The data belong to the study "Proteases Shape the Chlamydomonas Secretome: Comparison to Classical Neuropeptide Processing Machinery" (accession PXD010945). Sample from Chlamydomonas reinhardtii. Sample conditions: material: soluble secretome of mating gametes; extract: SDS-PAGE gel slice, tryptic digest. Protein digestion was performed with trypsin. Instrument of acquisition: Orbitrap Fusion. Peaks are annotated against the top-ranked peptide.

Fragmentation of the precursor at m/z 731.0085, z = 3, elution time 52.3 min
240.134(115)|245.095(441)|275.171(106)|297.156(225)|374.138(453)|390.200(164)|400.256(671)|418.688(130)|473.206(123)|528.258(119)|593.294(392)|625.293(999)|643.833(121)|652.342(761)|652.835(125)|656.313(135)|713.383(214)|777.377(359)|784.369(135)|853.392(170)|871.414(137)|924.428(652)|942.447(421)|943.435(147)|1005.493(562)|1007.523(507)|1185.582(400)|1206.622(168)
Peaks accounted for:
y4: 400.256
y7 +ETM[+15.9949]: 777.377
y9 +EV: 1005.493
y11^2 +PM[+15.9949]: 625.293
b5: 528.258
b6 +Q: 656.313
b7 +Q: 784.369
b8 +S: 871.414
b9 +A: 942.447
y7-CH4SO: 713.383
y11-CH4SO: 1185.582
y11-CH4SO^2: 593.294
b8-H2O: 853.392
b9-H2O: 924.428
internal-PM[+15.9949]: 245.095
internal-PM[+15.9949]E: 374.138
internal-PM[+15.9949]EV: 473.206
ID: AFHTAQQSAPM[+15.9949]EVETM[+15.9949]PGVK (90%)
PTMs: oxidation on M11 and oxidation on M16 | Molecular formula: C93H147N25O32S2 | Calculated mass: 2190.0085 Da | Explained intensity: 71% | From protein: Histidinol dehydrogenase, chloroplastic (CHLRE_02g077350v5, A0A2K3E0A8) | Residues: 97-116 | Taxon: Chlamydomonas reinhardtii | Measured neutral mass: 2190.004 Da